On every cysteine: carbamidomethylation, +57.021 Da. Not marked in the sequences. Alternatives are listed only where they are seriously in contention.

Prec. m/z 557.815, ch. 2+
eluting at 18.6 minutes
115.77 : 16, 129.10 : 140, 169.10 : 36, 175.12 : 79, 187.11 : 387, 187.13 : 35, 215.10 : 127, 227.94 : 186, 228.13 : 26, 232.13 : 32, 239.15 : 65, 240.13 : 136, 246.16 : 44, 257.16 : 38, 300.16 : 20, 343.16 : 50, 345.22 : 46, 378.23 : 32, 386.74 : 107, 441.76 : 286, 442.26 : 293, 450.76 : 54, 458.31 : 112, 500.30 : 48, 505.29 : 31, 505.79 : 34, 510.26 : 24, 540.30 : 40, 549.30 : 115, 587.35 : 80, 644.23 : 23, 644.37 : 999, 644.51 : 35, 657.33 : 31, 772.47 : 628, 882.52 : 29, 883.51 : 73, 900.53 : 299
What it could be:
1. DVQKGELVAR [0.99]
Modifications: none; Elemental formula: C47H83N15O16; Calculated monoisotopic mass: 1113.6142 Da; Matched intensity: 83%; Bond coverage: 9 of 9; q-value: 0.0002; Observed mass: 1113.615 Da; Stretches of unproven order: none
Annotated peaks: [(644.37, "y6"), (772.47, "y7"), (187.11, "a2"), (900.53, "y8"), (442.26, "y8-NH3++"), (441.76, "y8-H2O++"), (215.10, "b2"), (549.30, "parent-NH3++"), (458.31, "y4"), (386.74, "y7++"), (587.35, "y5"), (175.12, "y1"), (883.51, "y8-NH3"), (450.76, "y8++"), (343.16, "b3"), (500.30, "y9++"), (345.22, "y3"), (246.16, "y2"), (257.16, "internal QK"), (378.23, "y7-NH3++"), (657.33, "b6"), (882.52, "y8-H2O"), (228.13, "internal VQ"), (300.16, "internal GEL")]

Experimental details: Species listed for the study: Mus musculus and Heterocephalus glaber. The peptides result from digestion with trypsin. The peptide ions were fragmented by HCD; the mass spectrometer was Orbitrap Exploris 480.